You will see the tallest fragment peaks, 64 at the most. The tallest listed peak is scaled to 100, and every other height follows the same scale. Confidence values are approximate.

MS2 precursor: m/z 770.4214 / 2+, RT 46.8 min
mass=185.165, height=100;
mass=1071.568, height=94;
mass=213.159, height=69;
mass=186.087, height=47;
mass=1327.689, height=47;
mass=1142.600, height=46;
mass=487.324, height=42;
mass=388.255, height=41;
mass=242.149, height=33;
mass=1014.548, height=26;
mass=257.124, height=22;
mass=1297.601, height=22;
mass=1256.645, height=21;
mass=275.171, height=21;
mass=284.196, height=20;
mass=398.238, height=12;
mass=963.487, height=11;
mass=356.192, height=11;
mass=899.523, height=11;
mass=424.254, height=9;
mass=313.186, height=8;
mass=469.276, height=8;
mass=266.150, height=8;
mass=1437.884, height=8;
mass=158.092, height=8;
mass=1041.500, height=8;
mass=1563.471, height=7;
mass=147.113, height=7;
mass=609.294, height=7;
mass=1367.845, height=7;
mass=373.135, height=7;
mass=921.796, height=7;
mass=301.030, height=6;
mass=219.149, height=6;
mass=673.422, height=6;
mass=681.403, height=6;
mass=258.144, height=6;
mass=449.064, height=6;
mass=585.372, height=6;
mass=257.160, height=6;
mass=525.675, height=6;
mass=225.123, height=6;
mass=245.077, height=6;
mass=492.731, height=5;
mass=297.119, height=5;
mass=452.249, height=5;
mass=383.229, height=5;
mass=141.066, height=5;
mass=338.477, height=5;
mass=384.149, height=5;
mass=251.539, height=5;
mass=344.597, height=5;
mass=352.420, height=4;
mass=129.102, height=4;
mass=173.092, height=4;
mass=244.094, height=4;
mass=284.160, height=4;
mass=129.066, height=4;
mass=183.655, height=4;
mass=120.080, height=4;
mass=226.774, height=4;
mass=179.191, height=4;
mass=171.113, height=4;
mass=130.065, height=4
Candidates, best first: {"IVANAGDEPSVVLQK": 0.99}
PTMs: none; Calculated mass: 1538.8304 Da; Error: -1.4 ppm; Protein match: Chaperonin GroEL (groEL, A0A2K8U353); Measured neutral mass: 1538.828 Da; Cleavage: one end was not made by the enzyme
Identified fragments: [(147.11, "y1"), (275.17, "y2"), (388.26, "y3"), (487.32, "y4"), (673.42, "y6"), (899.52, "y8"), (1014.55, "y9"), (1071.57, "y10"), (1142.60, "y11"), (1256.65, "y12"), (1327.69, "y13"), (213.16, "b2"), (284.20, "b3"), (398.24, "b4"), (469.28, "b5"), (129.10, "y1-H2O"), (257.16, "y2-H2O"), (258.14, "y2-NH3"), (452.25, "b5-NH3"), (185.17, "a2"), (129.07, "int. AG"), (158.09, "int. AN-CO"), (171.11, "int. VA"), (186.09, "int. AN"), (242.15, "int. LQ"), (244.09, "int. AGD"), (245.08, "int. DE"), (257.12, "int. ANA"), (266.15, "int. PSV-H2O"), (284.16, "int. PSV"), (356.19, "int. VANA"), (373.14, "int. AGDE"), (383.23, "int. PSVV")]

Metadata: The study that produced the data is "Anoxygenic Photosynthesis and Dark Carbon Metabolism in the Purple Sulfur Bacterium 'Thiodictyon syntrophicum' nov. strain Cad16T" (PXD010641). The material is from Candidatus Thiodictyon syntrophicum str. Cad16. Conditions of this sample: strain: Cad16T; genome: GCA_002813775.1; material: cells from in situ dialysis bag culture; medium: autotrophic Pfennig's medium II; setting: Lake Cadagno chemocline, in situ. The proteins underwent trypsin digestion. How were the spectra acquired? On Q Exactive, using HCD.